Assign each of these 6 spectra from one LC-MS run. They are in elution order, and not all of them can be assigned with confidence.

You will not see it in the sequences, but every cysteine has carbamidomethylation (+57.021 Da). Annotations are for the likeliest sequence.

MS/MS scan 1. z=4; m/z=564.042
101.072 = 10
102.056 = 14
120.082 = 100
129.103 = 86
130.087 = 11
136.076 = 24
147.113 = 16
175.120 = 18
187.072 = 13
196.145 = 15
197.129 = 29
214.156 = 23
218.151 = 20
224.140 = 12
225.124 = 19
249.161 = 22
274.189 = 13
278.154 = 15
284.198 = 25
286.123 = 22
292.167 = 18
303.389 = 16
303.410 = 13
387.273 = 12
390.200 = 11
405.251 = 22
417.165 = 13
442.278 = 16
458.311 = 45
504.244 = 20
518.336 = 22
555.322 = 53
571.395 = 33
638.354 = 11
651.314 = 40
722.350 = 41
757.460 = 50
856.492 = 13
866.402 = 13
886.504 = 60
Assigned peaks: imm F = 120.08 | y1-H2O = 129.10 | y7 = 722.35 | y6 = 651.31 | imm Y = 136.08 | b4 = 518.34 | a2 = 249.16 | b3 = 405.25 | y5 = 504.24 | y2 = 218.15 | y1 = 147.11 | imm E = 102.06 | y1-NH3 = 130.09 | y4 = 390.20 | imm Q = 101.07
Candidate peptides:
#1 IYKIPDGKPENQFAFNGDAK picked at isotope +1 | probable, 85%
Matched intensity: 45%; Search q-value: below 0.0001; Residues whose order the peaks leave open: I1-K3, P5-F13, G17-D18

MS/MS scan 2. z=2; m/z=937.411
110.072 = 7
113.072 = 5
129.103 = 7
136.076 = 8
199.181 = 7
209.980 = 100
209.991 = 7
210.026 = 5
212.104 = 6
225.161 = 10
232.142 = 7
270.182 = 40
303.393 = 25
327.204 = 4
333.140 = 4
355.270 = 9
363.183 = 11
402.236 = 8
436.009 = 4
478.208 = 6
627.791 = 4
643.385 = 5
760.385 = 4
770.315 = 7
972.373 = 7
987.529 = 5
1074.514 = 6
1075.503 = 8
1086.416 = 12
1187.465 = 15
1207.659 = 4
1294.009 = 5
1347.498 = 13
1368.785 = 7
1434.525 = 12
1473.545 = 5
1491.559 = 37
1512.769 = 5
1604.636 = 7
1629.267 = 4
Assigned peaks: b3 = 270.18 | y13 = 1491.56 | y10 = 1187.47 | y11 = 1347.50 | y12 = 1434.53 | y9 = 1086.42 | y3 = 363.18 | imm Y = 136.08 | y8 = 972.37 | y14 = 1604.64 | y2 = 232.14 | a2 = 129.10 | y6 = 770.32 | y4 = 478.21 | y13-H2O = 1473.55
Candidate peptides:
#1 VGLIGSCTNS(fo)SYEDMGR | possible, 45%
#2 VGLIGSCTNSS(fo)YEDMGR | possible, 45%
Taxon: Drosophila melanogaster

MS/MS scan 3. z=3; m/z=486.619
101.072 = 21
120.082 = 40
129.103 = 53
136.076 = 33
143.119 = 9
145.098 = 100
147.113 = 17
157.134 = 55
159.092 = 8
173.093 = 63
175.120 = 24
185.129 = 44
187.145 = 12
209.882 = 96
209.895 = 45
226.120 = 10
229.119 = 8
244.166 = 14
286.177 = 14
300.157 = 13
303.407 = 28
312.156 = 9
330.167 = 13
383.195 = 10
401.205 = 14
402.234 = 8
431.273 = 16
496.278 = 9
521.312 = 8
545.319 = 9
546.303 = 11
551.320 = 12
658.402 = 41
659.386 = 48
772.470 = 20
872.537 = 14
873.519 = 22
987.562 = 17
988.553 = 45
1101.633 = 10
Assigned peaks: a2 = 145.10 | b2 = 173.09 | y5 = 659.39 | y8 = 988.55 | y1 = 175.12 | y7 = 873.52 | imm Q = 101.07 | y6 = 772.47 | y3 = 431.27 | b3 = 286.18 | internal AIDT = 401.21 | internal IDT = 330.17 | internal AID = 300.16 | y9²⁺ = 551.32 | y4 = 546.30 | y9 = 1101.63 | internal IDT-H2O = 312.16
Candidate peptides:
#1 TALAIDTIIN(deam)QKR | probable, 95%
Matched intensity: 44%; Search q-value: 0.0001; Taxon: Drosophila melanogaster; Residues whose order the peaks leave open: T1-A2, Q11-K12

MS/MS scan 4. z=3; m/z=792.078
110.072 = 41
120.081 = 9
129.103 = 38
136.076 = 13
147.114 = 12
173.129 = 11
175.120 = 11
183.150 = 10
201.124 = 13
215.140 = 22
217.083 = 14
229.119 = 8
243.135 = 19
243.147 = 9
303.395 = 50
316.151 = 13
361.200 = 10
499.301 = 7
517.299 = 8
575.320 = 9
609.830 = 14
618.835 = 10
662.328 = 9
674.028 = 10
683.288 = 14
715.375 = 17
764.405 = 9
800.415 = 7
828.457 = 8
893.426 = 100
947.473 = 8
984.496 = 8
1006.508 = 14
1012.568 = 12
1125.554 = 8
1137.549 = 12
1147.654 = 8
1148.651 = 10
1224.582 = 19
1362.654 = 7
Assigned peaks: y8 = 893.43 | imm H = 110.07 | y1-H2O = 129.10 | a2 = 215.14 | y11 = 1224.58 | b2 = 243.14 | y6 = 683.29 | y9 = 1006.51 | b11-H2O²⁺ = 609.83 | internal IS = 201.12 | internal DIS = 316.15 | b9 = 1012.57 | y10 = 1137.55 | y1 = 147.11 | internal IS-CO = 173.13 | b11²⁺ = 618.84 | b10²⁺ = 575.32 | internal NK = 243.15 | internal DI = 229.12 | b7 = 800.42
Candidate peptides:
#1 LENKDISLVHSMIPLGSCTMK picked at isotope +1 | probable, 90%
Matched intensity: 63%; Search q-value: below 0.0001; Taxon: Drosophila melanogaster; Residues whose order the peaks leave open: L1-E2, N3-S7, L8-V9, P14-L15, G16-M20

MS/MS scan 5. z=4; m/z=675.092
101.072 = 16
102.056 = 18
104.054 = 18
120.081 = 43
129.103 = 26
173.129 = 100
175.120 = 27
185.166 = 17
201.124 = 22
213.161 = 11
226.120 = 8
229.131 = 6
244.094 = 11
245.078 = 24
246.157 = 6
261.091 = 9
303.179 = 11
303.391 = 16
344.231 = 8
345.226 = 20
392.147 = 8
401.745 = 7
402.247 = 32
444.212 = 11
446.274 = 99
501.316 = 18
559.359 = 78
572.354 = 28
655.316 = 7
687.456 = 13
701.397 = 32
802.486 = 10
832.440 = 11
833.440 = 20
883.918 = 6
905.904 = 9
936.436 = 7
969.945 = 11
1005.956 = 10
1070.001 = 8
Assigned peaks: a2 = 173.13 | y4 = 446.27 | y5 = 559.36 | y1 = 175.12 | internal ED = 245.08 | b2 = 201.12 | y3 = 345.23 | imm E = 102.06 | imm M = 104.05 | imm Q = 101.07 | y6 = 687.46 | internal QD = 244.09 | b4 = 444.21 | y7 = 802.49 | y6²⁺ = 344.23 | b19²⁺ = 1070.00 | y7²⁺ = 401.75 | y2-NH3 = 229.13 | y2 = 246.16
Candidate peptides:
#1 SLQDIIAILGMDELSEEDKLTVAR, carrying a calcium ion in place of two protons (+37.947 Da) at an undetermined site | possible, 40%

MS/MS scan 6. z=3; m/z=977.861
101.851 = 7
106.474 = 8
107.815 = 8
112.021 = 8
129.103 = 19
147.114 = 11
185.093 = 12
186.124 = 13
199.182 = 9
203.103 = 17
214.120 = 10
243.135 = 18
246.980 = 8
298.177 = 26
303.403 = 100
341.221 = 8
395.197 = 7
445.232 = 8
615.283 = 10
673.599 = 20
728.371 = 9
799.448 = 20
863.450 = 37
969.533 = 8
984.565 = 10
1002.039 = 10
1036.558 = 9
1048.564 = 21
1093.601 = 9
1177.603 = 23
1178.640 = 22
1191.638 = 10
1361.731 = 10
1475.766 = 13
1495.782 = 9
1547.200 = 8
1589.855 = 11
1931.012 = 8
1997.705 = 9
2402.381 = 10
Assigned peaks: y7 = 863.45 | b3-H2O = 298.18 | y10 = 1177.60 | y9 = 1048.56 | y7-CH4SO = 799.45 | b2 = 203.10 | y13 = 1475.77 | b2-H2O = 185.09 | b6-H2O = 615.28 | y12 = 1361.73 | y9-CH4SO = 984.57 | b7-H2O = 728.37 | y19²⁺ = 1036.56 | b4 = 445.23 | internal NIL = 341.22
Candidate peptides:
#1 TTIEMGLLAANNILNAIEGKPM(ox)IRPAY picked at isotope +1 | possible, 40%
#2 TTIEMGLLAANN(deam)ILNAIEGKPM(ox)IRPAY | unlikely, 20%
#3 TTIEMGLLAAN(deam)NILNAIEGKPM(ox)IRPAY | unlikely, 20%
Taxon: Drosophila melanogaster

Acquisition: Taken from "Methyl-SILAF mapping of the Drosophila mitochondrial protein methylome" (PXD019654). Sample organism: Drosophila melanogaster. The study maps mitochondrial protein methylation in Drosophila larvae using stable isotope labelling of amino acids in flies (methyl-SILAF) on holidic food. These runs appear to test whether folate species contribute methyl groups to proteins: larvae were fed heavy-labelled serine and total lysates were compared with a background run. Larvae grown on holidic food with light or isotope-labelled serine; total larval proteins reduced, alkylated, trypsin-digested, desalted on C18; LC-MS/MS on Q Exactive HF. The digest was prepared with trypsin. Fragmented using HCD.